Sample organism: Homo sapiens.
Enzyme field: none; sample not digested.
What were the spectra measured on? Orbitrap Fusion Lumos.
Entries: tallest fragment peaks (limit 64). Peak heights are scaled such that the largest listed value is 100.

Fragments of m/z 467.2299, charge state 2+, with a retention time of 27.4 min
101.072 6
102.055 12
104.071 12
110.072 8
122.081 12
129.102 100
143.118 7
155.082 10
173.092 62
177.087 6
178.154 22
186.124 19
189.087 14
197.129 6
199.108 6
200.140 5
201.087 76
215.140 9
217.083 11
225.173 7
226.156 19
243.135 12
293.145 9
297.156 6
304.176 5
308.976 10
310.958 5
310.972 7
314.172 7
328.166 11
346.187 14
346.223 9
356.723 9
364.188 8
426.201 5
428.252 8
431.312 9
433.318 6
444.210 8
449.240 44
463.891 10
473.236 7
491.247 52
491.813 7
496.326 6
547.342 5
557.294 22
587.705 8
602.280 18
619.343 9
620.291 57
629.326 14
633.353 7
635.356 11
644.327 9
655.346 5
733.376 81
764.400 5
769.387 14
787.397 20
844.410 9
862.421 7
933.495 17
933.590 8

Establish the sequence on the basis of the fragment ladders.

The 2+ precursor ion, m/z 467.2299, has neutral mass 932.445 Da.

The y ions, taken from the C-terminus, build up from water plus a proton (19.018):
y2 177.087: +158.069 = perhaps A + S, or G + T (order unknown)
y(n) 491.247: +314.160 = perhaps K + W (order unknown)
y(n) 620.291: +129.044 = E
y(n) 733.376: +113.085 = L/I
y(n) 862.421: +129.045 = E
Intact peptide (MH+) less the final y ion: 71.03 = A

b series (read from the N-terminus; start 1.007, a proton):
b2 201.087: +200.080 = perhaps A + E, or C + P (order unknown)
b3 314.172: +113.085 = L/I
b(n) 844.410: +530.238 = residues left unassigned
Remaining mass between the last b ion and MH+ - H2O: 71.03 = A

b 844.410 plus y 177.087 differs from the neutral mass plus two protons by 87.04 = S

Sequence with mass gaps: AELE[gap 314.160]SA. Each L may be isoleucine.

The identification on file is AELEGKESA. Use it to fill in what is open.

The gap of 314.160 is GKE, calculated 314.159.
The peptide's calculated mass is 932.445 Da.

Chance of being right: 99%
Assigned peaks:
y7: 733.376
b2: 201.087
a2: 173.092
y6: 620.291
y5: 491.247
y6-H2O: 602.280
immonium E: 102.055
b8: 844.410
internal-LEGK: 428.252
internal-EGKE: 444.210
b3: 314.172
y5-H2O: 473.236
y8: 862.421
y2: 177.087